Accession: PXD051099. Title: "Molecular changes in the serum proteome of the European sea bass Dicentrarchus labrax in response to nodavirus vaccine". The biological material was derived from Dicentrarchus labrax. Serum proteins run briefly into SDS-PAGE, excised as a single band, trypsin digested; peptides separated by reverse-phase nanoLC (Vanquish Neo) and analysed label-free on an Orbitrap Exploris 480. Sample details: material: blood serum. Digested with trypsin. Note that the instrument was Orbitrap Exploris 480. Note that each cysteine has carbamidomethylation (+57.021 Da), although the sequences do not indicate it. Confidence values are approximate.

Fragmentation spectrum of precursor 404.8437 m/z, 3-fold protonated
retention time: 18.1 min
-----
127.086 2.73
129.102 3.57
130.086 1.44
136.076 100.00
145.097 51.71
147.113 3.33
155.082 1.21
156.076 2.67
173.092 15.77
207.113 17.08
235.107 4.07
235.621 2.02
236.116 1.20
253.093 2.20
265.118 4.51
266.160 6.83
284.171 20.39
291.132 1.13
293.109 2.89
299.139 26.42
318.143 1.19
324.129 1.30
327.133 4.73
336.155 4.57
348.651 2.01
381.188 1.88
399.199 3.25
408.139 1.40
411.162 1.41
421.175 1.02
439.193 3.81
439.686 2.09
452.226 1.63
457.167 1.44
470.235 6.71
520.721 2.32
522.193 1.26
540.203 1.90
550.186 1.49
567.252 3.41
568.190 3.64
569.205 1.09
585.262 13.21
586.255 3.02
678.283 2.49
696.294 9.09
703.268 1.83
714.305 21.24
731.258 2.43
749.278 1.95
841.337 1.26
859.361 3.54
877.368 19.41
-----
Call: TAYYEDADHK [high]
Modified residues: none
Chemical formula: C53H73N13O20
Intensity explained: 89%
Backbone bonds with an ion: 8 of 9
Protein match: Alpha-2-macroglobulin (LOC127362165, A0A8P4G730)
Matched peaks: 129.102 is y(1)-H2O+, 130.086 is y(1)-NH3+, 136.076 is Imm-Y, 145.097 is a(2)+, 147.113 is y(1)+, 155.082 is b(2)-H2O+, 173.092 is b(2)+, 207.113 is internal AY-CO, 235.107 is internal AY, 235.621 is y(4)++, 253.093 is internal DH, 266.160 is y(2)-H2O+, 284.171 is y(2)+, 299.139 is internal YY-CO, 318.143 is b(3)-H2O+, 324.129 is internal ADH, 327.133 is internal YY, 336.155 is b(3)+, 348.651 is y(6)-H2O++, 381.188 is y(3)-H2O+, 399.199 is y(3)+, 408.139 is internal YED, 439.193 is y(7)++, 452.226 is y(4)-H2O+, 470.235 is y(4)+, 520.721 is y(8)++, 567.252 is y(5)-H2O+, 585.262 is y(5)+, 696.294 is y(6)-H2O+, 714.305 is y(6)+, 859.361 is y(7)-H2O+, 877.368 is y(7)+